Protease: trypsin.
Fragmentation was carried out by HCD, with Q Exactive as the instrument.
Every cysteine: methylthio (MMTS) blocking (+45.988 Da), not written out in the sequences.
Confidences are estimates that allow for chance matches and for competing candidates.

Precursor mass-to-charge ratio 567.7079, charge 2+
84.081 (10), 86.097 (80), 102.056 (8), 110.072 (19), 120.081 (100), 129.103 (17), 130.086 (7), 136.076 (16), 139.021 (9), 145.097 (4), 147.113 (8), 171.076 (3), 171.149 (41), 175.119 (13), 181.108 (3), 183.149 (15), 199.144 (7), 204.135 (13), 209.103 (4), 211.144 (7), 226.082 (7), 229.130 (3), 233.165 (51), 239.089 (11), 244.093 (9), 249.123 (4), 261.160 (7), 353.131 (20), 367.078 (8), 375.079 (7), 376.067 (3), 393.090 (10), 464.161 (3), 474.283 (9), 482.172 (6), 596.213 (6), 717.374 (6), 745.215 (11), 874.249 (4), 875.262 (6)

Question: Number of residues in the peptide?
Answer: 9 residues.

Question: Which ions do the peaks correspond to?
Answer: 84.081 [K-NH3 immonium], 86.097 [L/I immonium], 102.056 [E immonium], 120.081 [F immonium], 129.103 [y1-H2O], 130.086 [y1-NH3], 147.113 [y1], 204.135 [y2], 226.082 [NE-H2O internal], 233.165 [a2], 244.093 [NE internal], 261.160 [b2], 353.131 [y3], 375.079 [ECN-H2O internal], 393.090 [ECN internal], 464.161 [y4-H2O], 482.172 [y4], 596.213 [y5], 745.215 [y6], 874.249 [y7]

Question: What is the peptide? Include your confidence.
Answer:
* LFECNECGK - 0.99